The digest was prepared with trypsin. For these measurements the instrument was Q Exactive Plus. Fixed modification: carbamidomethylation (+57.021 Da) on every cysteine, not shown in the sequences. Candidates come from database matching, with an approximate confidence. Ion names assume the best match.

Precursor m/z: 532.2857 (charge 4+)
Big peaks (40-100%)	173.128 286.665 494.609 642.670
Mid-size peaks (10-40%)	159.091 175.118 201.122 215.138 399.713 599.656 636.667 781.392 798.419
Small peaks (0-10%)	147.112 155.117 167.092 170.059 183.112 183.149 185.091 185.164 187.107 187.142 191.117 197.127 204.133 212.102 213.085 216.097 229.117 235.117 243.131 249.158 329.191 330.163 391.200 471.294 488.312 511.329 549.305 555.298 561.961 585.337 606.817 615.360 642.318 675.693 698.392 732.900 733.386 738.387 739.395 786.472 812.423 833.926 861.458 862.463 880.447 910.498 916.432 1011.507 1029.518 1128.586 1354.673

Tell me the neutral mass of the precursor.
From (m/z − 1.00728) × 4 we get 2125.114 Da.

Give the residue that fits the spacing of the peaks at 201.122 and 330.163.
The gap is 129.041, which matches glutamate (E), residue mass 129.043.

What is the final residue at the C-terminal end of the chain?
R = arginine.

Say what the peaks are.
- 175.118: y1 +R
- 329.191: y3 +PG
- 286.665: y5^2 +SR
- 798.419: y7 +PE
- 399.713: y7^2
- 549.305: y10^2 +SLV
- 606.817: y11^2 +D
- 494.609: y13^3 +LR
- 561.961: y15^3 +SD
- 599.656: y16^3 +I
- 642.670: y17^3 +E
- 675.693: y18^3 +V
- 201.122: b2 +TV
- 330.163: b3 +E
- 1029.518: b9
- 555.298: y5-NH3
- 781.392: y7-NH3
- 391.200: y7-NH3^2
- 732.900: y13-NH3^2
- 833.926: y15-NH3^2
- 183.112: b2-H2O
- 1011.507: b9-H2O
- 173.128: a2
- 197.127: internal-VP
- 215.138: internal-EI-CO
- 229.117: internal-VE
- 243.131: internal-EI

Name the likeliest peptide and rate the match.
TVEISDLRDSLVPESRPGR
How sure: near certain, 99%
Runners-up: none in contention

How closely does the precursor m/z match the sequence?
The theoretical value, m/z 532.2855, yields a relative error of +0.4 ppm.

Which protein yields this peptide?
AAA+ ATPase domain-containing protein (PTTT1_LOCUS54, A0A8J9WY71), residues 25 to 43.